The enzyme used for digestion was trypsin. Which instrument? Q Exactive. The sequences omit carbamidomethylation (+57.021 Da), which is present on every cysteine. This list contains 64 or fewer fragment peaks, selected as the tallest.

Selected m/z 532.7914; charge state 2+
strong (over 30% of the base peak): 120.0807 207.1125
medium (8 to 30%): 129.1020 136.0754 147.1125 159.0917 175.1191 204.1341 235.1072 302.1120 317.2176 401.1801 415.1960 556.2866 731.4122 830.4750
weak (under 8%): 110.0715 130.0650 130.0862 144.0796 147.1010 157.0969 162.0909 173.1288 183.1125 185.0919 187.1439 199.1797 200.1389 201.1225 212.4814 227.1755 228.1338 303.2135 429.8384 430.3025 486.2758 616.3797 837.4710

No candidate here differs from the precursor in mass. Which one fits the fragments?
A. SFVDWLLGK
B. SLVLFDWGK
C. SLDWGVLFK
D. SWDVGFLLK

Answer: A
Counting the matched b and y ions gives 8 for A, 3 for B, 2 for C and 1 for D.

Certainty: 0.99
Ions assigned:
207.1125 → a_2+
120.0807 → imm(F)
235.1072 → b_2+
129.1020 → y_1-H2O+
317.2176 → y_3+
204.1341 → y_2+
830.4750 → y_7+
401.1801 → int VDW
731.4122 → y_6+
147.1125 → y_1+
159.0917 → imm(W)
415.1960 → int DWL
302.1120 → int DW
227.1755 → int LL
430.3025 → y_4+
130.0862 → y_1-NH3+
199.1797 → int LL-CO
616.3797 → y_5+